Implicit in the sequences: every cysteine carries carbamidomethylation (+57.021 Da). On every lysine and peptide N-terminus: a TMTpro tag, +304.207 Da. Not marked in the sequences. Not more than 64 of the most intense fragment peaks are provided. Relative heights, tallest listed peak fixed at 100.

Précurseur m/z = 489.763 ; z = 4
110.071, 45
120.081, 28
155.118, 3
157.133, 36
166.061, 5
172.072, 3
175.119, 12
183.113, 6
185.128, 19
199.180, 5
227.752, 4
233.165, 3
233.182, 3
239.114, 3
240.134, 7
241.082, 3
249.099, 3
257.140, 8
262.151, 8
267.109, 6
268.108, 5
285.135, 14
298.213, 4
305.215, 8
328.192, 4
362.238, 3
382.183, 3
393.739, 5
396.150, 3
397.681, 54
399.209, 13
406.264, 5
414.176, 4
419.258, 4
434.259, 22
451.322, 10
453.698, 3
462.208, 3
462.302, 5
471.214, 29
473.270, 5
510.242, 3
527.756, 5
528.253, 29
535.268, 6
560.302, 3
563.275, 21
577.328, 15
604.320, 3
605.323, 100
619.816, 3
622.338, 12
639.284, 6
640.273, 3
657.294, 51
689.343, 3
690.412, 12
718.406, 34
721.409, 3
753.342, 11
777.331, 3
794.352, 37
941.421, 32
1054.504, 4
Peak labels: 605.323 [b(3)+], 397.681 [y(6)++], 657.294 [y(5)+], 110.071 [Imm-H], 794.352 [y(6)+], 157.133 [int IA-CO], 718.406 [b(4)+], 941.421 [y(7)+], 471.214 [y(7)++], 528.253 [y(4)+], 120.081 [Imm-F], 434.259 [b(1)+], 563.275 [y(9)++], 185.128 [int IA], 577.328 [a(3)+], 285.135 [int FH], 399.209 [y(3)+], 690.412 [a(4)+], 175.119 [y(1)+], 305.215 [cleaved tag], 262.151 [y(2)+], 257.140 [int FH-CO], 267.109 [int HE], 639.284 [y(5)-H2O+], 527.756 [y(8)++], 406.264 [a(1)+], 473.270 [b(2)-H2O+], 414.176 [int FHE], 298.213 [int LIA], 1054.504 [y(8)+], 382.183 [y(3)-NH3+], 640.273 [y(5)-NH3+], 396.150 [int HEE], 249.099 [int HE-H2O], 172.072 [int GN], 777.331 [y(6)-NH3+], 239.114 [int HE-CO], 619.816 [y(10)++], 462.208 [y(7)-H2O++], 510.242 [y(4)-H2O+]
Peptide: EGNLIAIFHEEHSR [secure]
Mods: only the fixed ones
Calculated monoisotopic mass: 1955.0186 Da
Intensity explained: 85%
Cleavages seen: 12 of 13
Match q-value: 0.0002
From protein: Dynamin-binding protein (DNMBP, Q6XZF7)
Order not shown by the fragments: G2-N3

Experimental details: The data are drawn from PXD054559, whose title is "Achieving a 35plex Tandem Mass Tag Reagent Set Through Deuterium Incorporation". The specimen is from Homo sapiens. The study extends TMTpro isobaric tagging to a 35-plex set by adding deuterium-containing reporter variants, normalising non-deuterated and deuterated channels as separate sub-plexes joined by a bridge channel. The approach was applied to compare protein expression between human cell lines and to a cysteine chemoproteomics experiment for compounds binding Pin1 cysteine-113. Enzyme used for proteolysis: trypsin. Fragmentation was carried out by HCD.